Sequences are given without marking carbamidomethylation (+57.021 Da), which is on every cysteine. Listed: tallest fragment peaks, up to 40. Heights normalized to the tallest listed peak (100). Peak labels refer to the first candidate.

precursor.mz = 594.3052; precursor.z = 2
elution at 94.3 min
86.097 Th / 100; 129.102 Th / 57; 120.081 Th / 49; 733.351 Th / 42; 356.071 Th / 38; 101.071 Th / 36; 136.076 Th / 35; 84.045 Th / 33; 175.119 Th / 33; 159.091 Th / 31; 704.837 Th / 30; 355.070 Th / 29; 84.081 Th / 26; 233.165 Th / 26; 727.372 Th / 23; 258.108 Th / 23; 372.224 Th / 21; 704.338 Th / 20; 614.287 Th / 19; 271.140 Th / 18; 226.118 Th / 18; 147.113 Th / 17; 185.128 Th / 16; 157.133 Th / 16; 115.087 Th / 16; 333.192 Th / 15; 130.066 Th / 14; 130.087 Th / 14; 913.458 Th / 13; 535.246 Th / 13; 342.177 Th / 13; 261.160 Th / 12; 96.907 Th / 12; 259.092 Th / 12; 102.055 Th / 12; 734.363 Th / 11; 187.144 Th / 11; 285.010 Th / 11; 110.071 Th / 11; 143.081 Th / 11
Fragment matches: 147.113 [y1] | 333.192 [y2] | 535.246 [y4] | 733.351 [y6] | 143.081 [b2] | 271.140 [b3] | 342.177 [b4] | 129.102 [y1-H2O] | 130.087 [y1-NH3] | 115.087 [a2] | 84.045 [Imm-Q-NH3] | 84.081 [Imm-K-NH3] | 86.097 [Imm-L/I] | 101.071 [Imm-Q] | 159.091 [Imm-W]
Suggested sequence: AAQALPTDSWK
Probability correct: 99%
Mods: none
Calculated mass: 1186.5982 Da
Matched intensity: 46%
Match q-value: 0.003
Stretches of unproven order: P6-T7, D8-S9

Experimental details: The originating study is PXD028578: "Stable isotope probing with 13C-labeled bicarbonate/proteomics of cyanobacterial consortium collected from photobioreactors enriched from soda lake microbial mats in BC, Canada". The material is from Phormidium sp. OSCR. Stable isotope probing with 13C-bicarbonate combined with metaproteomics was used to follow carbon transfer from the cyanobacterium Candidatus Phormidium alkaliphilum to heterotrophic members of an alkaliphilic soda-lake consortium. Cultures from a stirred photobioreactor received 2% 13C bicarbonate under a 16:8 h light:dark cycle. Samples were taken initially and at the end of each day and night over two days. Conditions of this sample: material: cell pellet; treatment: 13C-bicarbonate (2% 13C); setting: stirred photobioreactor, 16:8 h light:dark. Digestion: trypsin. Fragmentation was carried out by HCD, with Q Exactive as the instrument.